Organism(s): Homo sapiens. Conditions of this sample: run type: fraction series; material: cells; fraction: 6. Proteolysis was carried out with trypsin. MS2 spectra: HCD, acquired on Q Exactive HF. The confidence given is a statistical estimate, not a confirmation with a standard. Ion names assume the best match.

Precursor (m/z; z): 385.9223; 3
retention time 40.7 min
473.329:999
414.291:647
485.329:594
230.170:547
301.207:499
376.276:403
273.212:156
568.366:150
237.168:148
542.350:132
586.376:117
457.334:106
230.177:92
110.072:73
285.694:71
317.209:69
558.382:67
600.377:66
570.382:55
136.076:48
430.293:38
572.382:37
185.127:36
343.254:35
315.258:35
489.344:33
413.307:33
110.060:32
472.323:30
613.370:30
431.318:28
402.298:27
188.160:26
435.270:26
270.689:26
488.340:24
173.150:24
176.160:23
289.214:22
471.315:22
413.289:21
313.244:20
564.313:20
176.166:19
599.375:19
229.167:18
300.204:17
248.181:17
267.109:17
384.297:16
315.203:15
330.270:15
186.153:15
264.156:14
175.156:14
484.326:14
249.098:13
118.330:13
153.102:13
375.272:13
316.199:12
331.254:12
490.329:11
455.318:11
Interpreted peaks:
473.329  y2
414.291  b2
485.329  b3
230.170  whole tag
301.207  b1
376.276  y1
273.212  a1
568.366  b4-H2O
237.168  y2 2+
586.376  b4
457.334  a3
285.694  y3 2+
558.382  a4
570.382  y3
185.127  LA internal
455.318  y2-H2O
Ranking:
1. [+229.1629]-ALATPPK[+229.1629] 98%
Formula: C48[13C]8H96N10[15N]2O13
Precursor mass error: +1.9 ppm
Matched intensity: 77%
Bonds covered: 6 of 6
Source protein: PDZ and LIM domain protein 2 (PDLIM2, Q96JY6)
Position in protein: 276-282
Order taken from the database: none